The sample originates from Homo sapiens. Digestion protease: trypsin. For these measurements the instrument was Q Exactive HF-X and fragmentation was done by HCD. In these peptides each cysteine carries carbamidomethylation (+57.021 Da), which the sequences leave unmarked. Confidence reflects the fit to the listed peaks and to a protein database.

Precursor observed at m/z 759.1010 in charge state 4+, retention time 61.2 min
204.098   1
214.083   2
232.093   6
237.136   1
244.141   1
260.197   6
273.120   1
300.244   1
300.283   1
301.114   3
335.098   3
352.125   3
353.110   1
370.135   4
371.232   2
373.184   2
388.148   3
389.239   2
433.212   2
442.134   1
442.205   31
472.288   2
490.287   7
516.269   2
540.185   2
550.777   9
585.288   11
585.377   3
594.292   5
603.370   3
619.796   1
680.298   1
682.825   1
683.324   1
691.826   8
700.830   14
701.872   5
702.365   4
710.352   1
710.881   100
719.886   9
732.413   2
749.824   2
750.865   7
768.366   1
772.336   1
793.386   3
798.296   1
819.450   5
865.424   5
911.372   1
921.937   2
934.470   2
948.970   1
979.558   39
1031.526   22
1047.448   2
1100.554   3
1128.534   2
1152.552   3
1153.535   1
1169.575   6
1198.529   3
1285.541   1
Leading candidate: HVIADQEVM(ox)ETNR(+6)VES(ph)VEPSENEASK(+4)
Conf.: 0.50
Close rivals: HVIADQEVM(ox)ET(ph)NR(+6)VESVEPSENEASK(+4) (confidence 0.10)
Too few site-determining ions to place the modification firmly.
Annotated peaks, assuming the first: 768.366 [y7], 865.424 [y8], 433.212 [y8++], 237.136 [b2], 793.386 [b7], 948.970 [y17-H3PO4++], 921.937 [b16-H3PO4++]